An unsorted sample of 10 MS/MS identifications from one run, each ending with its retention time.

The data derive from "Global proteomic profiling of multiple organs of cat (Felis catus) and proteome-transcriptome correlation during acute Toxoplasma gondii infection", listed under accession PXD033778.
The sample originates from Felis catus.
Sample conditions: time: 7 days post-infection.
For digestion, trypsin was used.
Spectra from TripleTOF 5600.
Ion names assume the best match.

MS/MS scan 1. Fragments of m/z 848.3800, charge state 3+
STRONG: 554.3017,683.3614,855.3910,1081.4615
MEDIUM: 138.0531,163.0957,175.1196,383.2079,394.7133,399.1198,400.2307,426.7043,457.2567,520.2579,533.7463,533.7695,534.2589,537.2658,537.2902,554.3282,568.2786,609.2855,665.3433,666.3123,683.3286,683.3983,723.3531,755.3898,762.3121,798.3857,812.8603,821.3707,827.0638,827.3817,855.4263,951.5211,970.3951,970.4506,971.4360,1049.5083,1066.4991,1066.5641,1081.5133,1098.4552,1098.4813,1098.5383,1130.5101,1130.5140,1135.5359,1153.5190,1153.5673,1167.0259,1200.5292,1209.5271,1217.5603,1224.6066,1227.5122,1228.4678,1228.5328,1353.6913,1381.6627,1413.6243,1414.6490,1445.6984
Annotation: 175.1196: y1; 400.2307: y3; 457.2567: y4; 554.3017: y5; 798.3857: y7; 855.3910: y8; 1098.4813: y10; 1227.5122: y11; 1413.6243: y13; 1130.5101: b6; 1217.5603: b7; 609.2855: b7++; 383.2079: y3-NH3; 665.3433: y6-H2O; 666.3123: y6-NH3; 1081.4615: y10-NH3; 1209.5271: y11-H2O; 1200.5292: b7-NH3; 1381.6627: b9-CH4SO
Best match: [iTRAQ8plex]-M[Oxidation]REDYDSVEQDGDEPGPQR 99%
RT: 18.0 min

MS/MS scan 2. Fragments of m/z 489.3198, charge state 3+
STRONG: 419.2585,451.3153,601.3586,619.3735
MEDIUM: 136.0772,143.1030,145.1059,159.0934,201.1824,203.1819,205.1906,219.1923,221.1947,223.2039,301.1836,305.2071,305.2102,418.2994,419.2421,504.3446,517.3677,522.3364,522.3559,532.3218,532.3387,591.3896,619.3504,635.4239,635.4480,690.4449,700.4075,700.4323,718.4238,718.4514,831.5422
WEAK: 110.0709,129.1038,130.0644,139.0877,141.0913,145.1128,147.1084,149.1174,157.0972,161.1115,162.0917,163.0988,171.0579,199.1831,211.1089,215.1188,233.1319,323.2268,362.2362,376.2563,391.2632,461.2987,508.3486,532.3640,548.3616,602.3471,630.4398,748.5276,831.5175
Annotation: 451.3153: y1; 522.3559: y2; 635.4480: y3; 748.5276: y4; 419.2585: b1; 532.3387: b2; 619.3735: b3; 718.4514: b4; 831.5175: b5; 601.3586: b3-H2O; 602.3471: b3-NH3; 700.4323: b4-H2O; 391.2632: a1; 504.3446: a2; 690.4449: a4
Best match: [iTRAQ8plex]-NLSVILAK[iTRAQ8plex] 99%
RT: 34.8 min

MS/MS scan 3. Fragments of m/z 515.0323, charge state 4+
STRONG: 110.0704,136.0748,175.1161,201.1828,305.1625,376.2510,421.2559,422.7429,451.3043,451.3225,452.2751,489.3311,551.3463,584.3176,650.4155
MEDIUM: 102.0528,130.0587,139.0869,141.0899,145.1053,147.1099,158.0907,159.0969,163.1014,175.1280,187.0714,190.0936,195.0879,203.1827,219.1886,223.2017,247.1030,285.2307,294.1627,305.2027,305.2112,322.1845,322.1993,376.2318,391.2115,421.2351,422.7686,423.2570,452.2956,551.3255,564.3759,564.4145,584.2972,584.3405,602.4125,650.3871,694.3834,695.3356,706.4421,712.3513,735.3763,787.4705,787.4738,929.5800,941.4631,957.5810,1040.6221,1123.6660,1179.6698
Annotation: 175.1161: y1; 322.1845: y2; 421.2559: y3; 584.3176: y4; 452.2751: b1; 551.3463: b2; 650.4155: b3; 787.4738: b4; 957.5810: b6; 158.0907: y1-NH3; 305.1625: y2-NH3; 695.3356: y12-H2O++; 1040.6221: b7-H2O; 929.5800: a6; 110.0704: immonium H; 136.0748: immonium Y; 305.2112: whole tag
Best match: [iTRAQ8plex]-FVVHGLTTGEQYVFR 99%
RT: 42.1 min

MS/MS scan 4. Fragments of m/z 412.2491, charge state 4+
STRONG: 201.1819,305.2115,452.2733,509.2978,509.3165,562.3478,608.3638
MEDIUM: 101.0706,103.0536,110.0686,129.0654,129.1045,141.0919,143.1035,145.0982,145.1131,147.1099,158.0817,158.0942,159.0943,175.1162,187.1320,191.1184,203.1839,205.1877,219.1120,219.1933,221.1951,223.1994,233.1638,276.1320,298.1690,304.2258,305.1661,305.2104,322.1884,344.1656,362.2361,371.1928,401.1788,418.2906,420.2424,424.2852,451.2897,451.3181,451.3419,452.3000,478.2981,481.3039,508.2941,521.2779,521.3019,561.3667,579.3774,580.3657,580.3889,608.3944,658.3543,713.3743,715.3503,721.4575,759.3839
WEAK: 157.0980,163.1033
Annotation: 451.3181: y1; 579.3774: y2; 452.2733: b1; 509.2978: b2; 608.3638: b3; 721.4575: b4; 561.3667: y2-H2O; 562.3478: y2-NH3; 424.2852: a1; 481.3039: a2; 580.3657: a3; 276.1320: int(FAG); 101.0706: immonium Q; 305.2115: whole tag
Best match: [iTRAQ8plex]-FGVIFAGAQK[iTRAQ8plex] 99%
RT: 42.1 min

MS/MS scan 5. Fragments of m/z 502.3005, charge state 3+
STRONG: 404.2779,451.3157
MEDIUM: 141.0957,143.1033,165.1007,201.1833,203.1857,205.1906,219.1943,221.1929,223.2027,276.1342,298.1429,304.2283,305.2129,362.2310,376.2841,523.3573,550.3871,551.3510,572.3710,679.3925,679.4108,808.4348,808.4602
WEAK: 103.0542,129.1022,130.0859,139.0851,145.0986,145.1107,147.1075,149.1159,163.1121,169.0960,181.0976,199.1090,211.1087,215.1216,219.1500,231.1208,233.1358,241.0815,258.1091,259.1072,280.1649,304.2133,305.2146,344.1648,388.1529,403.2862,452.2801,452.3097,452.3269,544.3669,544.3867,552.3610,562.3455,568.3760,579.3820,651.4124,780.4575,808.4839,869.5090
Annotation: 451.3157: y1; 550.3871: y2; 404.2779: b1; 551.3510: b2; 679.4108: b3; 808.4602: b4; 808.4839: y4-H2O; 376.2841: a1; 523.3573: a2; 651.4124: a3; 780.4575: a4; 305.2129: whole tag
Best match: [iTRAQ8plex]-VFQEFVK[iTRAQ8plex] 99%
RT: 38.7 min

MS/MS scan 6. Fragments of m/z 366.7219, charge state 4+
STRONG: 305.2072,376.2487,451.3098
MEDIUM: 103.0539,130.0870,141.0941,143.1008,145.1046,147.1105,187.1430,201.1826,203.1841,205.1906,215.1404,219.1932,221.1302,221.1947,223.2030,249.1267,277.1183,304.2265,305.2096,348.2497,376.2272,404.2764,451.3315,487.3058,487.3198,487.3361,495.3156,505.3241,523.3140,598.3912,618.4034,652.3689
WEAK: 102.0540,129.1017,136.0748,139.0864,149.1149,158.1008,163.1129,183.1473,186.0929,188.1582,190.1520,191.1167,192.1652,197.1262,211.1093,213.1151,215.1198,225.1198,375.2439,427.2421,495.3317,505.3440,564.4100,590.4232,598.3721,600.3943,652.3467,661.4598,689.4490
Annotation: 451.3098: y1; 598.3912: y2; 376.2487: b1; 523.3140: b2; 652.3689: b3; 348.2497: a1; 495.3156: a2; 102.0540: immonium E; 305.2096: whole tag
Best match: [iTRAQ8plex]-AFELTFK[iTRAQ8plex] 98%
RT: 37.0 min

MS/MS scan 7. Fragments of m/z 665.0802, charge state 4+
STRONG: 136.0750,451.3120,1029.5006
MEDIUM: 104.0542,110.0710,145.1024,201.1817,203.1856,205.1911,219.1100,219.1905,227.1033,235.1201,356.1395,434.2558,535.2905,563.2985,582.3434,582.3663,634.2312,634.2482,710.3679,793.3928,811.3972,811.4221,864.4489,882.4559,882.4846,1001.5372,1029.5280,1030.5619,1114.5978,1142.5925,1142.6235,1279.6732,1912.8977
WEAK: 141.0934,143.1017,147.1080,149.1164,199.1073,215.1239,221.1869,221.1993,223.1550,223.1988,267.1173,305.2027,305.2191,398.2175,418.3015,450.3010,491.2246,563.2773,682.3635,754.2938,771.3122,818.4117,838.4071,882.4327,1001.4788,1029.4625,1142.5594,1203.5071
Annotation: 451.3120: y1; 582.3663: y2; 434.2558: b1; 563.2985: b2; 710.3679: b3; 811.4221: b4; 882.4559: b5; 1029.5280: b6; 1142.5925: b7; 1279.6732: b8; 1912.8977: b13; 793.3928: b4-H2O; 864.4489: b5-H2O; 1029.4625: b14-H2O++; 682.3635: a3; 199.1073: int(PE-CO); 227.1033: int(PE); 235.1201: int(HP); 398.2175: int(FLH); 104.0542: immonium M; 110.0710: immonium H; 136.0750: immonium Y
Best match: [iTRAQ8plex]-EEFTAFLHPEEYDYMK[iTRAQ8plex] 99%
RT: 44.6 min

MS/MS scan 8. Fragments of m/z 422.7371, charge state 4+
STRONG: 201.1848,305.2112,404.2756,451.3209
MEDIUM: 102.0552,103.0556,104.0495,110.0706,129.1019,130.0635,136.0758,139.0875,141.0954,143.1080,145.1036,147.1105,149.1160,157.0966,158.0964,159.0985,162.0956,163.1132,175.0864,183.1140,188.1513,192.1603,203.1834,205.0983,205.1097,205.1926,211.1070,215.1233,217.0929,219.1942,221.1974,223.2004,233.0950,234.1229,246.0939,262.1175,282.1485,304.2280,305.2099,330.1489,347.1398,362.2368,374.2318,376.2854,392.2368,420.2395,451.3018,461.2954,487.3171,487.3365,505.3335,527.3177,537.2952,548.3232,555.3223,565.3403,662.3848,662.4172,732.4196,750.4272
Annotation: 451.3209: y1; 662.4172: y3; 404.2756: b1; 505.3335: b2; 487.3171: b2-H2O; 376.2854: a1; 102.0552: immonium E; 305.2112: whole tag
Best match: [iTRAQ8plex]-VTMNFEPNK[iTRAQ8plex] 95%
RT: 29.5 min

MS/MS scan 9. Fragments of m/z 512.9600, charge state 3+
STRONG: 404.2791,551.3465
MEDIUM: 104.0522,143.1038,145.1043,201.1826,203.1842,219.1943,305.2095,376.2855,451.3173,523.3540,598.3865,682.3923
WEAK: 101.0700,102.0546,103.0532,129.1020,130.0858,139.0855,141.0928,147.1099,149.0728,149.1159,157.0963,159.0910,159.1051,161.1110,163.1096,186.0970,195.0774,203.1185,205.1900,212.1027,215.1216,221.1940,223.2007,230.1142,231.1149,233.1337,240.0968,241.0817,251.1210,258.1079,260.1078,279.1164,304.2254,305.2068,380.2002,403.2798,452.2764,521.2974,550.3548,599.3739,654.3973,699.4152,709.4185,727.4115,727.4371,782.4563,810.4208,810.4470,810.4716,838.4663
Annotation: 451.3173: y1; 598.3865: y2; 727.4371: y3; 404.2791: b1; 551.3465: b2; 682.3923: b3; 810.4470: b4; 709.4185: y3-H2O; 838.4663: y4-NH3; 376.2855: a1; 523.3540: a2; 654.3973: a3; 782.4563: a4; 230.1142: int(QE-CO); 240.0968: int(QE-H2O); 251.1210: int(FM-CO); 258.1079: int(QE); 260.1078: int(MQ); 279.1164: int(FM); 101.0700: immonium Q; 102.0546: immonium E; 104.0522: immonium M; 305.2095: whole tag
Best match: [iTRAQ8plex]-VFMQEFK[iTRAQ8plex] 99%
RT: 36.5 min

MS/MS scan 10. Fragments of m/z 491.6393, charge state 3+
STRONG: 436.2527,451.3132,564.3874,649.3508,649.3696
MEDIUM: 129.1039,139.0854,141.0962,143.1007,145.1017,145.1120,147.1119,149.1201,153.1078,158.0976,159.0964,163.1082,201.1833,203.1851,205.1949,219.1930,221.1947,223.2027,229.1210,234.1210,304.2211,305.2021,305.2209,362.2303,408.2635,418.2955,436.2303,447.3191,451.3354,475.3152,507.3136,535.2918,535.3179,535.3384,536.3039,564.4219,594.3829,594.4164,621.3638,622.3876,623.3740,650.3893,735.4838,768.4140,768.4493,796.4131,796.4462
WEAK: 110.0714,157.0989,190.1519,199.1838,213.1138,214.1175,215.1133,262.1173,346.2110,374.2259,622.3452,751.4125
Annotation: 451.3132: y1; 436.2527: b1; 535.3179: b2; 649.3696: b3; 796.4462: b4; 408.2635: a1; 621.3638: a3
Best match: [iTRAQ8plex]-MVNFLLK[iTRAQ8plex] 95%
RT: 44.3 min